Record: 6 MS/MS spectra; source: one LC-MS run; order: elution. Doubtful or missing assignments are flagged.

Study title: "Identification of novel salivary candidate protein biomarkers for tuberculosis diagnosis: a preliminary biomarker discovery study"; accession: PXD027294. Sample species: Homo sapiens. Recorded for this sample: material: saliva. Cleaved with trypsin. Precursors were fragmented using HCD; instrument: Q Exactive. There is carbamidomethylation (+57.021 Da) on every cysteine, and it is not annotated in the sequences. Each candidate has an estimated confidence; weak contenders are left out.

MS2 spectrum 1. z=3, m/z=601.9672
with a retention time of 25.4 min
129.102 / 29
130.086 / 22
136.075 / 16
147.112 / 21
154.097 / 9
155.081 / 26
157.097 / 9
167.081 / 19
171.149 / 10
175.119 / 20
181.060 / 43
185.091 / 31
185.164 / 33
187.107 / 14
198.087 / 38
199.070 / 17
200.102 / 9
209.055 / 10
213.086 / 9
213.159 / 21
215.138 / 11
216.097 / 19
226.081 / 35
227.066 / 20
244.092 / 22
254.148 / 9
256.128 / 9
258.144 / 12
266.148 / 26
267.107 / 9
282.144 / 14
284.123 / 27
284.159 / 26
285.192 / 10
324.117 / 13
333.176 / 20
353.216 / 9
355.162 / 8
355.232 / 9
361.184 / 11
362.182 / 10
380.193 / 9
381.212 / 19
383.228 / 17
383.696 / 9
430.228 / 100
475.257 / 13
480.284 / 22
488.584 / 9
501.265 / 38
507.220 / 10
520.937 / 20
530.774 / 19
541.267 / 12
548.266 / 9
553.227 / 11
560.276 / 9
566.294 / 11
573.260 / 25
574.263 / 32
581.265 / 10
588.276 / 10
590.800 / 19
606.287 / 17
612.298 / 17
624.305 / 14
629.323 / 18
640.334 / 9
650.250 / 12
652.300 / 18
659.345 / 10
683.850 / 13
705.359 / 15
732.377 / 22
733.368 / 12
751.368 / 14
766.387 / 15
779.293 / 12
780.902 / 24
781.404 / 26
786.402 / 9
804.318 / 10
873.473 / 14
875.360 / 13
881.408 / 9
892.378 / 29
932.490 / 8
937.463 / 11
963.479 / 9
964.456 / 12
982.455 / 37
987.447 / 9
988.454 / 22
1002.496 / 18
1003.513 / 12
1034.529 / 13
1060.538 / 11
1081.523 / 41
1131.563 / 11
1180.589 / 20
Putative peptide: QDPPSVVVTS[Formyl]HQAPGEK
Posterior probability: 0.90
Formula: C77H122N22O28; Monoisotopic mass: 1802.8799 Da; Matched intensity: 50%; Bond coverage: 14 of 16; Neutral mass: 1802.880 Da
Peak identities: [(129.102, "y1-H2O"), (130.086, "y1-NH3"), (147.112, "y1"), (216.097, "a2"), (226.081, "b2-H2O"), (227.066, "b2-NH3"), (244.092, "b2"), (258.144, "y2-H2O"), (266.148, "internal-PSV-H2O"), (282.144, "internal-PPS"), (284.123, "internal-PGE"), (284.159, "internal-PSV"), (324.117, "b3-NH3"), (333.176, "y3"), (355.162, "internal-APGE"), (381.212, "internal-PPSV"), (383.228, "internal-PSVV"), (383.696, "y7++"), (430.228, "y4"), (480.284, "internal-PPSVV"), (488.584, "y14+++"), (501.265, "y5"), (507.220, "b5-H2O"), (520.937, "y15+++"), (541.267, "y10++"), (590.800, "y11++"), (606.287, "b6-H2O"), (612.298, "y6-NH3"), (629.323, "y6"), (640.334, "y12++"), (683.850, "y13++"), (705.359, "b7-H2O"), (732.377, "y14++"), (766.387, "y7"), (780.902, "y15++"), (781.404, "y15++ iso1"), (881.408, "y8"), (982.455, "y9"), (1081.523, "y10"), (1180.589, "y11")]

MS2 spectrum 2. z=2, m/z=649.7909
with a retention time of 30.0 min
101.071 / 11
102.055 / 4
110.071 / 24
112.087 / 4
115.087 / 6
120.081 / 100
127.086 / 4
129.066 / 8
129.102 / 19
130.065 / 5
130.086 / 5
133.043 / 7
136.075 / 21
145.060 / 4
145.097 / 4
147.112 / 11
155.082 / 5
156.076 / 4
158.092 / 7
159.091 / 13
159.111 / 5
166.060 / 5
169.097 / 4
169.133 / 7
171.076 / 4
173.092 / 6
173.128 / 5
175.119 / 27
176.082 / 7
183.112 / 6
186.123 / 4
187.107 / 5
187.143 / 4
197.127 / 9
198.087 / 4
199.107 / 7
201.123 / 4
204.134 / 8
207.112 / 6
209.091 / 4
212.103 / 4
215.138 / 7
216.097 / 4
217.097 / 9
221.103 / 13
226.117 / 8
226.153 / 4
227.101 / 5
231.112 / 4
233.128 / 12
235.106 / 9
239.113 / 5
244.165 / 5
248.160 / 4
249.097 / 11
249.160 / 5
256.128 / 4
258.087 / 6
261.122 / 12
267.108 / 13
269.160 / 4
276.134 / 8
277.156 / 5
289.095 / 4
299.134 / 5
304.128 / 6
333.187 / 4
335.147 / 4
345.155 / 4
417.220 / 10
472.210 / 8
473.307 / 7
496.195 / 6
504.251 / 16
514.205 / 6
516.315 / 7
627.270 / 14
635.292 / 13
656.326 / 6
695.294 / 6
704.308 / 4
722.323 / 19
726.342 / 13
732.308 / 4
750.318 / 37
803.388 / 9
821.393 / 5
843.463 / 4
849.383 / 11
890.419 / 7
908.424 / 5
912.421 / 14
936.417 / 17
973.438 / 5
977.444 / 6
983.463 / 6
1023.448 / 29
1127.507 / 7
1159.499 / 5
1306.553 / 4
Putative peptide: GAFSSVS[Formyl]MSGGAGR
Posterior probability: 0.70
Not ruled out: GAFSS[Formyl]VSMSGGAGR, 0.15
The peaks do not settle the modification site.
Neutral mass: 1297.567 Da
Peak identities under the best match: [(101.071, "a2"), (112.087, "immonium R-NH3"), (120.081, "immonium F"), (129.066, "b2"), (158.092, "y1-NH3"), (175.119, "y1"), (276.134, "b3"), (345.155, "b4-H2O"), (417.220, "y5"), (504.251, "y6"), (635.292, "y7"), (732.308, "y8-H2O"), (750.318, "y8"), (849.383, "y9"), (936.417, "y10"), (1023.448, "y11")]

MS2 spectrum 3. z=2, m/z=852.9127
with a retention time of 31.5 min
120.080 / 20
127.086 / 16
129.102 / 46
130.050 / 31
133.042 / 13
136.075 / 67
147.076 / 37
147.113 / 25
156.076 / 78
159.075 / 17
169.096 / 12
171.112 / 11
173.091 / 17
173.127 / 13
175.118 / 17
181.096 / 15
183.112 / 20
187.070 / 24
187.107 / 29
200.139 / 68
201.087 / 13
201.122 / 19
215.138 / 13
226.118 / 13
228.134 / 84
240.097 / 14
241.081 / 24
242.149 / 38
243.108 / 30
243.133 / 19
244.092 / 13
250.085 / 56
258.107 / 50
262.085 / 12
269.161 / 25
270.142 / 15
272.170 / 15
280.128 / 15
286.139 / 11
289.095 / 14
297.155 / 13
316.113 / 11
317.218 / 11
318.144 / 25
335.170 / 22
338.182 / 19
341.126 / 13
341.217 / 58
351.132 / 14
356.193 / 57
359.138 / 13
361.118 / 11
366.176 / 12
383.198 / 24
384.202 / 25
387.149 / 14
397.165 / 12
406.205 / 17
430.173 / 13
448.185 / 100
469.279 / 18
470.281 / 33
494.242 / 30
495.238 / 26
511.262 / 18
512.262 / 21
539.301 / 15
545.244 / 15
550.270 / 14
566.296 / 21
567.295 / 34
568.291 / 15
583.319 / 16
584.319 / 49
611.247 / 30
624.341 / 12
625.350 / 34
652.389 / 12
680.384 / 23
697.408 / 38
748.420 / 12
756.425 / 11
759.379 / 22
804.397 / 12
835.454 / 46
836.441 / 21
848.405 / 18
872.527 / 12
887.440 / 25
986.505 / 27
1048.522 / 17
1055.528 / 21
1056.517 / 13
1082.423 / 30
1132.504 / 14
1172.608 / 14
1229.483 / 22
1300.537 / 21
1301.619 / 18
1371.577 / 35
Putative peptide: KQCQTLQVSVADAEQ
Posterior probability: 0.85
Formula: C69H117N21O27S; Monoisotopic mass: 1703.8148 Da; Matched intensity: 11%; Bond coverage: 6 of 14; Neutral mass: 1703.811 Da; Cleavage: one end was not made by the enzyme
Peak identities: [(130.050, "y1-NH3"), (133.042, "immonium C(cam)"), (147.076, "y1"), (258.107, "y2-H2O"), (545.244, "b4"), (759.379, "b6"), (887.440, "b7"), (986.505, "b8"), (1055.528, "b9-H2O"), (1056.517, "b9-NH3"), (1172.608, "b10")]

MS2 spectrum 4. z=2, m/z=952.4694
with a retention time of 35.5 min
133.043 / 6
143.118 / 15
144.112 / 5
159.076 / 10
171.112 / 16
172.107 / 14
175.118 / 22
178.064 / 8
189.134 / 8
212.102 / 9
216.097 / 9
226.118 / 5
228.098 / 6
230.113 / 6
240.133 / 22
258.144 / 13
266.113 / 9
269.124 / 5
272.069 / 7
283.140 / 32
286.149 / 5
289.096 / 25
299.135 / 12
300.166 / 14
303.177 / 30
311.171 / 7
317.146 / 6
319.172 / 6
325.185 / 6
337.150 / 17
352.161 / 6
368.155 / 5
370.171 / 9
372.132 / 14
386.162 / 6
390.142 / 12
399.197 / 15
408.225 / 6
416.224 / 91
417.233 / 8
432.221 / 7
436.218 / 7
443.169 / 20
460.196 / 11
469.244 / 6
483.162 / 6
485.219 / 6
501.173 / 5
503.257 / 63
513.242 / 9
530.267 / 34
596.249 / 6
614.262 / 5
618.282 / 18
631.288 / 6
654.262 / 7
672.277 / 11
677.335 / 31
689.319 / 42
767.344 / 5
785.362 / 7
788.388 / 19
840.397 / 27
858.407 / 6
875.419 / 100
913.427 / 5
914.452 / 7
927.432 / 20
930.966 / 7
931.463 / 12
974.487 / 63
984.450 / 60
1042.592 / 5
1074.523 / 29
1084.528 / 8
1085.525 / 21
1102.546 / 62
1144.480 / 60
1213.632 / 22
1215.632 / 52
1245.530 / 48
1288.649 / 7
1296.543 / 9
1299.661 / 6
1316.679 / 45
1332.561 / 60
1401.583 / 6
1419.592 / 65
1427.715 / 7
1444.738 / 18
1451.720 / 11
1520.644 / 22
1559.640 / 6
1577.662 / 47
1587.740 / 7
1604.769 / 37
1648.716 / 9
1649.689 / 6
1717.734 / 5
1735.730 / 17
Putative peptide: [Carbamyl]-KQCQTLQVSVADAEQR
Posterior probability: 0.60
Not ruled out: K[Carbamyl]QCQTLQVSVADAEQR, 0.30
The peaks do not settle the modification site.
Neutral mass: 1902.924 Da
Peak identities under the best match: [(133.043, "immonium C(cam)"), (143.118, "internal-VA-CO"), (144.112, "a1"), (171.112, "internal-VA"), (172.107, "b1"), (175.118, "y1"), (212.102, "internal-QT-H2O"), (230.113, "internal-QT"), (240.133, "internal-SVA-H2O"), (258.144, "internal-SVA"), (283.140, "b2-NH3"), (286.149, "y2-NH3"), (289.096, "internal-QC"), (300.166, "b2"), (303.177, "y2"), (372.132, "internal-CQT-H2O"), (390.142, "internal-CQT"), (432.221, "y3"), (443.169, "b3-NH3"), (460.196, "b3"), (503.257, "y4"), (618.282, "y5"), (672.277, "b5-NH3"), (689.319, "y6"), (785.362, "b6-NH3"), (788.388, "y7"), (875.419, "y8"), (974.487, "y9"), (1084.528, "y10-H2O"), (1085.525, "y10-NH3"), (1102.546, "y10"), (1299.661, "y12-NH3"), (1316.679, "y12"), (1427.715, "y13-NH3"), (1444.738, "y13"), (1587.740, "y14-NH3"), (1604.769, "y14")]

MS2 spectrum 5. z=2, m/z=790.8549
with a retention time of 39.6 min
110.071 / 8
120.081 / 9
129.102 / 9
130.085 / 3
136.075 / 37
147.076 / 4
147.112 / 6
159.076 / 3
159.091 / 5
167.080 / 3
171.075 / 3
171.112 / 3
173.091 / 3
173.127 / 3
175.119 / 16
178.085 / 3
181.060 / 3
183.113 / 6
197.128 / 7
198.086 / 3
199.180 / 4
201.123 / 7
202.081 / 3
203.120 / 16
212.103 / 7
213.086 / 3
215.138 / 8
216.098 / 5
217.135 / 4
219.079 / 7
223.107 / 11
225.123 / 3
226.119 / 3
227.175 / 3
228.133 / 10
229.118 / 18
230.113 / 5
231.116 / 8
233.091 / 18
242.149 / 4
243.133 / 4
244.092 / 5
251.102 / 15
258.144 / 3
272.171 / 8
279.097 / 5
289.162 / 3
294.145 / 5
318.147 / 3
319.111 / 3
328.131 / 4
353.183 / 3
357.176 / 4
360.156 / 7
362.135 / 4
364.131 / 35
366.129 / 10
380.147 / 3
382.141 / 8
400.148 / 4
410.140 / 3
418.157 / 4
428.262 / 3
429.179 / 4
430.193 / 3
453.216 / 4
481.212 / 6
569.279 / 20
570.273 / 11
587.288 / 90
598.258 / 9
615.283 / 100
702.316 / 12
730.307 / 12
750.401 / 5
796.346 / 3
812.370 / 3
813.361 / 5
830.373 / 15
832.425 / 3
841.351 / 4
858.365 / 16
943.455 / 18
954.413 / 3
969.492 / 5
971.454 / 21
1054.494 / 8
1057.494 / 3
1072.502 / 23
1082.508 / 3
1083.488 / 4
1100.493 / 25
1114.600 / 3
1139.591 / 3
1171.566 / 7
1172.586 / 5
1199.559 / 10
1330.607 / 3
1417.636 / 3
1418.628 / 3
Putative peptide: YSMVELQDPNS[Formyl]NR
Posterior probability: 0.85
Formula: C65H101N19O25S; Monoisotopic mass: 1579.6937 Da; Matched intensity: 42%; Bond coverage: 10 of 12; Neutral mass: 1579.695 Da
Peak identities: [(136.075, "immonium Y"), (175.119, "y1"), (223.107, "a2"), (233.091, "b2-H2O"), (251.102, "b2"), (289.162, "y2"), (318.147, "internal-SMV"), (357.176, "internal-LQD"), (360.156, "internal-MVE"), (364.131, "b3-H2O"), (382.141, "b3"), (453.216, "a4"), (481.212, "b4"), (598.258, "y5-NH3"), (615.283, "y5"), (730.307, "y6"), (841.351, "y7-NH3"), (858.365, "y7"), (954.413, "y8-NH3"), (971.454, "y8"), (1100.493, "y9"), (1199.559, "y10"), (1330.607, "y11"), (1417.636, "y12"), (1418.628, "y12 iso1")]

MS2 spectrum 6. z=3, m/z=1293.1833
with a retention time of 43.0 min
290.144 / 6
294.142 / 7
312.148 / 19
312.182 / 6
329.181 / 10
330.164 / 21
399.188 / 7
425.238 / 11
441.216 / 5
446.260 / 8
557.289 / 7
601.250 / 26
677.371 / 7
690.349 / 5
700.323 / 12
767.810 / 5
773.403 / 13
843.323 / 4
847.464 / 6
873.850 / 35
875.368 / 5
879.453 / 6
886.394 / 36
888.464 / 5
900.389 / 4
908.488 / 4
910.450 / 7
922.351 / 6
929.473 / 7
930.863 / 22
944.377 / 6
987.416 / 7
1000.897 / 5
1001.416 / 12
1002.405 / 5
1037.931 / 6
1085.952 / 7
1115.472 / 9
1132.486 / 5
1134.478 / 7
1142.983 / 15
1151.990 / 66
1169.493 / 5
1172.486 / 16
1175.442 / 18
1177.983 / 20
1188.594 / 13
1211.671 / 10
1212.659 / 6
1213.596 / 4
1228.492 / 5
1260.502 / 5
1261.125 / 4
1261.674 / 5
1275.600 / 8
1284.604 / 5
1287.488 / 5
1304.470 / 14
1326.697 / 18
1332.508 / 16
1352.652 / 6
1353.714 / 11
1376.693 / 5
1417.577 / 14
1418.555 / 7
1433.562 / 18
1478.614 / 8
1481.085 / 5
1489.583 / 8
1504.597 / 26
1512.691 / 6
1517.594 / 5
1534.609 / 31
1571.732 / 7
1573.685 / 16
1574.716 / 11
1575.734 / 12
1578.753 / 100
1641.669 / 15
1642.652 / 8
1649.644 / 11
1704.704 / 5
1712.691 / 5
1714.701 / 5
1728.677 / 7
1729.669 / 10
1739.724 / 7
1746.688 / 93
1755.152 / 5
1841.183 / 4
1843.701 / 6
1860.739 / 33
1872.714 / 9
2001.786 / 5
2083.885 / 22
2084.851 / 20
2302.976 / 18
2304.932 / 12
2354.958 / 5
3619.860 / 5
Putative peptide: VPTAENCQSCN[Deamidated]CTPSGIQCAHSLEACTCTYEDR
Posterior probability: 0.85
Formula: C151H237N47O61S6; Monoisotopic mass: 3876.5212 Da; Matched intensity: 19%; Bond coverage: 18 of 32; Neutral mass: 3876.528 Da
Peak identities: [(290.144, "y2"), (843.323, "y6"), (900.389, "b8"), (944.377, "y7"), (987.416, "b9"), (1000.897, "y16++"), (1085.952, "y18++"), (1169.493, "y20-NH3++"), (1175.442, "y9"), (1177.983, "y20++"), (1228.492, "y21++"), (1287.488, "precursor-NH3+++"), (1304.470, "y10"), (1417.577, "y11"), (1481.085, "y25-NH3++"), (1489.583, "y25++"), (1504.597, "y12"), (1641.669, "y13"), (1712.691, "y14"), (1755.152, "y29++"), (1841.183, "y31++"), (1843.701, "b32-NH3++"), (1860.739, "b17-NH3"), (1872.714, "y15"), (2354.958, "y20")]